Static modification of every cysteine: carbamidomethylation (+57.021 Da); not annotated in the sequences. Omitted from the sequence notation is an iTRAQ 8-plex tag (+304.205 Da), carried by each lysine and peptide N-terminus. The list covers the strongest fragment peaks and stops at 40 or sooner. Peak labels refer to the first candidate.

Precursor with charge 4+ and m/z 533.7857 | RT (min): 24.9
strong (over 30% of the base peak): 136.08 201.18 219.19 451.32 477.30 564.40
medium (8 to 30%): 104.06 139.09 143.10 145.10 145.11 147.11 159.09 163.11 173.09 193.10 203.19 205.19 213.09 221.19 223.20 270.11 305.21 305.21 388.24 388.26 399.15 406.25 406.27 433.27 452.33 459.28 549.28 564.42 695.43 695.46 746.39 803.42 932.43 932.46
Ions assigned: 451.32 [y1 +K], 564.40 [y2 +L], 695.43 [y3 +M], 406.27 [b1 +T], 477.30 [b2 +A], 746.39 [b5 +GPD], 803.42 [b6 +G], 932.46 [b7 +E], 459.28 [b2-H2O], 145.10 [TA-CO internal], 173.09 [TA internal], 213.09 [PD internal], 270.11 [GPD internal], 399.15 [PDGE internal], 104.06 [M immonium], 136.08 [Y immonium], 305.21 [cleaved tag]
Potential peptides:
1) TAGPDGEITAGYMLK - 99%
Calculated monoisotopic mass: 2131.1445 Da
Backbone bonds with an ion: 8 of 14
Precursor neutral mass: 2131.114 Da

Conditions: Material from Arachis hypogaea was analysed. Recorded for this sample: run type: fraction series; material: shell; extract: high-pH reversed-phase peptide fraction; itraq channels: mixed treatment conditions. Peptides were generated by digestion with trypsin. Instrument: TripleTOF 5600.